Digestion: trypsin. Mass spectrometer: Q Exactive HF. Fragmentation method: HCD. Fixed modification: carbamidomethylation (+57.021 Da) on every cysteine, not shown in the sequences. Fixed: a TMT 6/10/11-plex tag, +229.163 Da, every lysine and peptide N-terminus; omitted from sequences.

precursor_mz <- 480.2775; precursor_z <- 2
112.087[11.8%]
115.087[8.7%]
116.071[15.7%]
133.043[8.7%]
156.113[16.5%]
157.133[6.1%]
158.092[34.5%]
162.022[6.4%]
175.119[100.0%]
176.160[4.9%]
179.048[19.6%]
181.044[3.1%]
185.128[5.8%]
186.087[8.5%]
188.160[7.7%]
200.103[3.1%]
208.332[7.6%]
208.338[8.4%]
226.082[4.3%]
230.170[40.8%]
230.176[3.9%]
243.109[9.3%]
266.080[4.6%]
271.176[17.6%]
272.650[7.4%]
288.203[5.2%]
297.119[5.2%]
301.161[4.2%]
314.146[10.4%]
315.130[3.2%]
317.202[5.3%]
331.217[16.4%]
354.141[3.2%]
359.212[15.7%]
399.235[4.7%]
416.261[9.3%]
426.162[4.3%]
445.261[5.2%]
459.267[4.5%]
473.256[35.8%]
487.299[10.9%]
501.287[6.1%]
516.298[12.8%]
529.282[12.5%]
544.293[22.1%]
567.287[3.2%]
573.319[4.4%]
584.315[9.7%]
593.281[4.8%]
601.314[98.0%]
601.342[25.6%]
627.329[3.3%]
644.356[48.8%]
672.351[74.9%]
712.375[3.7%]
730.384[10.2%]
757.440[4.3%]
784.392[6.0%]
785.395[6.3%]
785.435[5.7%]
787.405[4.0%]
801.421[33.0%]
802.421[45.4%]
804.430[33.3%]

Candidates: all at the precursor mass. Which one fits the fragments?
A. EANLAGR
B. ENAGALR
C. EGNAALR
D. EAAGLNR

B fits best.

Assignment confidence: almost certain, 99%
Annotated peaks: 112.087 immonium R-NH3; 157.133 internal AL-CO; 158.092 y1-NH3; 175.119 y1; 185.128 internal AL; 186.087 internal NA; 200.103 internal AGA; 230.170 intact tag; 243.109 internal NAG; 271.176 y2-NH3; 288.203 y2; 314.146 internal NAGA; 331.217 a1; 359.212 b1; 399.235 y4-NH3; 416.261 y4; 445.261 a2; 473.256 b2; 487.299 y5; 516.298 a3; 544.293 b3; 573.319 a4; 584.315 y6-NH3; 601.314 b4; 601.342 y6; 644.356 a5; 672.351 b5; 757.440 a6; 785.435 b6